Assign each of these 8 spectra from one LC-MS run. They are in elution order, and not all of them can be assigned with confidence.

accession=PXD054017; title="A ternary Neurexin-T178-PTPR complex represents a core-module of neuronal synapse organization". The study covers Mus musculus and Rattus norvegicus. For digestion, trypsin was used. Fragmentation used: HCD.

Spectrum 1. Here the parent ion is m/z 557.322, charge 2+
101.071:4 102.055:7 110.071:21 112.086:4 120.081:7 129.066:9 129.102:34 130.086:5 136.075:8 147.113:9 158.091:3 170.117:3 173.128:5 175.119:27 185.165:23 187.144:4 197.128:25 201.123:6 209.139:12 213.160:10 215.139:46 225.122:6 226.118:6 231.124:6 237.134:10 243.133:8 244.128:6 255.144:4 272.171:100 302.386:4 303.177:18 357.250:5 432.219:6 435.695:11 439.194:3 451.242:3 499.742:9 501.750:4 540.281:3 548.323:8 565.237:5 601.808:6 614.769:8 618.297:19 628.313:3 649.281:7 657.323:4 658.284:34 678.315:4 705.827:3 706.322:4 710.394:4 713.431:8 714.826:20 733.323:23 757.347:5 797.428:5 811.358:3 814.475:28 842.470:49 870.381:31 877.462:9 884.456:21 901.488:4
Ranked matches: unassigned

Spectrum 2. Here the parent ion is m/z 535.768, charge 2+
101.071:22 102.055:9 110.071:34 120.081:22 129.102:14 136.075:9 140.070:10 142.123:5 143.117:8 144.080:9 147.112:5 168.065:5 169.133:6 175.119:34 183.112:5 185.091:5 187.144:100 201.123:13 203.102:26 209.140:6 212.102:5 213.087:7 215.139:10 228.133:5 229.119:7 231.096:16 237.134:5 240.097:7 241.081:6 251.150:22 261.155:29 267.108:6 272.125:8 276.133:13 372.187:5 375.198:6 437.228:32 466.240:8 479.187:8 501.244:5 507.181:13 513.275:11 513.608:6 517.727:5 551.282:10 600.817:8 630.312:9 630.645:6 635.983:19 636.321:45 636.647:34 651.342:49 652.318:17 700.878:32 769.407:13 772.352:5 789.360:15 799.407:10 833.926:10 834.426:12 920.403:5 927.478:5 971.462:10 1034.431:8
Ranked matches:
1. VGDYGIGFSR (85%)
Share of listed intensity explained: 13% | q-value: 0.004 | Order not shown by the fragments: G2-D3, Y4-I6, G7-S9
Peaks accounted for:
y1: 175.119
y4: 466.240
y7: 799.407
y9: 971.462
b3: 272.125
a2: 129.102
F immonium: 120.081
Y immonium: 136.075

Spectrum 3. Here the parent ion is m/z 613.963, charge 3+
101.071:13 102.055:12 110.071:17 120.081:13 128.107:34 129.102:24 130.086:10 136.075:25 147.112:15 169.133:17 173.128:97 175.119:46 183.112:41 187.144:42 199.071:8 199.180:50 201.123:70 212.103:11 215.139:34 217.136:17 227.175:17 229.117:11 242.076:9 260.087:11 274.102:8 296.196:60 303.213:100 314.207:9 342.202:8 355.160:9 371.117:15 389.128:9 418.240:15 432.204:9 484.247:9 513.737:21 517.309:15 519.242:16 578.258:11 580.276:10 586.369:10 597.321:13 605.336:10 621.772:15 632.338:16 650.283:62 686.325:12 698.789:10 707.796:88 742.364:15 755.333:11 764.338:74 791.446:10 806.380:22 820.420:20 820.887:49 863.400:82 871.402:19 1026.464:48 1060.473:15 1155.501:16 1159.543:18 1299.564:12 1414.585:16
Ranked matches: none found

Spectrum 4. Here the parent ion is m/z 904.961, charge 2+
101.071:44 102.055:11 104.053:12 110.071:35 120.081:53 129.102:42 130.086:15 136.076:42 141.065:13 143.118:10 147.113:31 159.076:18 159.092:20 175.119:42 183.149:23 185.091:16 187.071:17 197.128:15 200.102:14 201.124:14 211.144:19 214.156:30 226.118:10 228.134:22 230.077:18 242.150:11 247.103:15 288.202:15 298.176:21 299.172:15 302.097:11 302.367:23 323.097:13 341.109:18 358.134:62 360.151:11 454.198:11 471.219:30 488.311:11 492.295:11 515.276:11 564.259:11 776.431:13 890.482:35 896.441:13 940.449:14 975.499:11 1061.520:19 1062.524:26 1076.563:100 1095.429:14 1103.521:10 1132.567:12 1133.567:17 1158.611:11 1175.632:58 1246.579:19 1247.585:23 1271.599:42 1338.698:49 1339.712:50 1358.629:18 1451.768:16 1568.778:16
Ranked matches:
1. DNQLYVWNNNFILR (98%)
Share of listed intensity explained: 49% | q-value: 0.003 | Order not shown by the fragments: D1-N2, N8-I12
Peaks accounted for:
y1: 175.119
y2: 288.202
y7: 890.482
y8: 1076.563
y9: 1175.632
y10: 1338.698
y11: 1451.768
b2: 230.077
b3: 358.134
b4: 471.219
y9-NH3: 1158.611
b3-NH3: 341.109
b4-NH3: 454.198
parent-NH3++: 896.441
internal-QL-CO: 214.156
internal-QL: 242.150
Q immonium: 101.071
F immonium: 120.081
Y immonium: 136.076
W immonium: 159.092
y10 iso1: 1339.712

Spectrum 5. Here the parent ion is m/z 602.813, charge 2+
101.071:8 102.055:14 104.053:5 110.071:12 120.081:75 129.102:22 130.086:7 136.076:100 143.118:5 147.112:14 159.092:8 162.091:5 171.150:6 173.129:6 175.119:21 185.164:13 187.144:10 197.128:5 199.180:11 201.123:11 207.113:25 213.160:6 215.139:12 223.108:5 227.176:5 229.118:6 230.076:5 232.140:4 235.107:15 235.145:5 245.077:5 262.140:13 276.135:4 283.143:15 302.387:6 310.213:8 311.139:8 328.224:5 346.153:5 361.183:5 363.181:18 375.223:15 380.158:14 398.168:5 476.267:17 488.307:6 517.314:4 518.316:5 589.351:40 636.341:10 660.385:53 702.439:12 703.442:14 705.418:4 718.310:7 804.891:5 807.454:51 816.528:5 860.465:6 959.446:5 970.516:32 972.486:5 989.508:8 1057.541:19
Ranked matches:
1. FSYFALIGMR (99%)
Share of listed intensity explained: 60% | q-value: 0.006 | Order not shown by the fragments: G8-M9
Peaks accounted for:
y1: 175.119
y3: 363.181
y4: 476.267
y5: 589.351
y6: 660.385
y7: 807.454
y8: 970.516
y9: 1057.541
b2: 235.107
b3: 398.168
y3-NH3: 346.153
b3-H2O: 380.158
a2: 207.113
internal-LI-CO: 199.180
internal-LI: 227.176
internal-YF-CO: 283.143
internal-YF: 311.139
M immonium: 104.053
F immonium: 120.081
Y immonium: 136.076
Likely also present: KFQILNDEIITILDK, 3+, precursor 601.68. Ions: y1 147.112, y2 262.140, y3 375.223, y4 488.307, b4 517.314, y6 702.439

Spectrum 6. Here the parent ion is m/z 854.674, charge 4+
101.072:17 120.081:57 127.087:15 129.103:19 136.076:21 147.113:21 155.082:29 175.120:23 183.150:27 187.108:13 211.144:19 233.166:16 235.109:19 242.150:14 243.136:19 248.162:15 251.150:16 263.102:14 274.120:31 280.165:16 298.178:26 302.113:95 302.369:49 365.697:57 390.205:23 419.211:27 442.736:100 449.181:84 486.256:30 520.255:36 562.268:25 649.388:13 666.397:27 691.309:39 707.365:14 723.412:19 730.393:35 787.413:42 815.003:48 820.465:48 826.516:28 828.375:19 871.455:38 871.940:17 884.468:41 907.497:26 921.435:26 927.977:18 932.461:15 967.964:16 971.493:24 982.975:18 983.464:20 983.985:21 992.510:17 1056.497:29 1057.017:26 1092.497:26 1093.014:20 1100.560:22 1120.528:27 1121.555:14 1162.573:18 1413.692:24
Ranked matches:
1. DWFIEMPTESKKDEWGLAAPISPGPLTPM(ox)R (90%)
Share of listed intensity explained: 58% | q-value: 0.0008 | Order not shown by the fragments: D1-W2, M6-I21, P25-L26, P28-M29
Peaks accounted for:
y1: 175.120
y3: 419.211
y4: 520.255
y6: 730.393
y6++: 365.697
y7: 787.413
y8: 884.468
y8++: 442.736
y9: 971.493
y9++: 486.256
b2: 302.113
b3: 449.181
b4: 562.268
b5: 691.309
y6-CH4SO: 666.397
y7-CH4SO: 723.412
y8-CH4SO: 820.465
y9-CH4SO: 907.497
a2: 274.120
internal-PG-CO: 127.087
internal-PG: 155.082
internal-PI-CO: 183.150
internal-PI: 211.144
internal-GLA: 242.150
internal-IE: 243.136
internal-PIS-H2O: 280.165
internal-PIS: 298.178
internal-FIE: 390.205
F immonium: 120.081

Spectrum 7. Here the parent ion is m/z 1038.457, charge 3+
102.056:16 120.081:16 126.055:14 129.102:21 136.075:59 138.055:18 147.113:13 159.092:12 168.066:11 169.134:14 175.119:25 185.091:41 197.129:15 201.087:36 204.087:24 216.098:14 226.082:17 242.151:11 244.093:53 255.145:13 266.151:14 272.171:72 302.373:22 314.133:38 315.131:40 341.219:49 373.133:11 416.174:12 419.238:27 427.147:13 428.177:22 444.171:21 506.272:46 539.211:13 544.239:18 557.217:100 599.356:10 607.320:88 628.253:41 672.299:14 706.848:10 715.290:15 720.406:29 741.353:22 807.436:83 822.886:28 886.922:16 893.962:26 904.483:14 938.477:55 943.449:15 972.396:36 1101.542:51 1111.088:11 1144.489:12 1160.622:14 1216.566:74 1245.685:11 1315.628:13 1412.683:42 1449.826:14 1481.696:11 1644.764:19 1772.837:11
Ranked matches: no reliable match

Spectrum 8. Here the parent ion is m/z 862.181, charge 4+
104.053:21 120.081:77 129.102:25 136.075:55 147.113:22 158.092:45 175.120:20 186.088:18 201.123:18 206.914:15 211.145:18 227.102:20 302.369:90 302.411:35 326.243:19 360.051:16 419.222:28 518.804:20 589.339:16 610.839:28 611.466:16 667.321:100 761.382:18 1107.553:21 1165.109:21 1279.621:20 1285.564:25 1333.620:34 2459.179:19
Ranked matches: not identified